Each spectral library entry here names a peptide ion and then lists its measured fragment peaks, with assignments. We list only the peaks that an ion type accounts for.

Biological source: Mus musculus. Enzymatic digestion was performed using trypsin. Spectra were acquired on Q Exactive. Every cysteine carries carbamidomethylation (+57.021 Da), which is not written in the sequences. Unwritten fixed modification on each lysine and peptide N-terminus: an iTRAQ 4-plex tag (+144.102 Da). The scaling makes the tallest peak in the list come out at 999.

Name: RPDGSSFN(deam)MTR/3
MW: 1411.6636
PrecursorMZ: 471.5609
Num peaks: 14
120.081 990 immonium F
145.108 871 whole tag
158.092 270 y1-NH3
175.119 999 y1
257.149 724 b3++
407.207 892 y3
437.216 198 b7-H2O++
503.739 212 b8++
505.206 186 y4-NH3
513.291 190 b3
522.234 817 y4
639.334 185 b5-H2O
669.303 195 y5
726.367 255 b6-H2O
Match confidence: very strong